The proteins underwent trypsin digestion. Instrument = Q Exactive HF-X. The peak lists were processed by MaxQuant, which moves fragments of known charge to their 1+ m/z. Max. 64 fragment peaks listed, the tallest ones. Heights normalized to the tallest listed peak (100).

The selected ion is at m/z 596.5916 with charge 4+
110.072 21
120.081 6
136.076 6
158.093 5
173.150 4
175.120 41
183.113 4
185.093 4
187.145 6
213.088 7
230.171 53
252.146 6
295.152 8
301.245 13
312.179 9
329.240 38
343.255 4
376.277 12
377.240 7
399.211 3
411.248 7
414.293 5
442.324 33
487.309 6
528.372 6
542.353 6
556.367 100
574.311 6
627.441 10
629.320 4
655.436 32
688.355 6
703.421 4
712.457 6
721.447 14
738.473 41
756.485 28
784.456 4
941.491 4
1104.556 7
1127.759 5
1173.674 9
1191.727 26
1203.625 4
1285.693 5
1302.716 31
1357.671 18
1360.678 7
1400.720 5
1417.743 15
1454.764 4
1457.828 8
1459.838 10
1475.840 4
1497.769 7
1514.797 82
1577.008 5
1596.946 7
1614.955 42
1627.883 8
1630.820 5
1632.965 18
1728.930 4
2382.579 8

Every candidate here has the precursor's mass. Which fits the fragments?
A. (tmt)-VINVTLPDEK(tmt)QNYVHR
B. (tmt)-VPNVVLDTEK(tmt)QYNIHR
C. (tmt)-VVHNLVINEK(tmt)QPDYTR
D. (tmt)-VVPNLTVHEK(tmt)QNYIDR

It is A, (tmt)-VINVTLPDEK(tmt)QNYVHR.

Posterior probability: 99%
Marked peaks: 556.37 is b3 | 1514.80 is y10 | 230.17 is intact tag | 175.12 is y1 | 738.47 is b5-H2O | 329.24 is b1 | 442.32 is b2 | 655.44 is b4 | 1302.72 is y8 | 756.49 is b5 | 110.07 is imm H | 1417.74 is y9 | 301.25 is a1 | 627.44 is a4 | 1173.67 is y7 | 312.18 is y2 | 1627.88 is y11 | 295.15 is y2-NH3 | 1497.77 is y10-NH3 | 411.25 is y3 | 213.09 is int(PD) | 528.37 is a3 | 574.31 is y4 | 136.08 is imm Y | 688.36 is y5 | 487.31 is int(EK(tmt)) | 1285.69 is y8-NH3 | 158.09 is y1-NH3 | 1400.72 is y9-NH3 | 1728.93 is y12 | 941.49 is int(PDEK(tmt)QN) | 185.09 is int(PD-CO)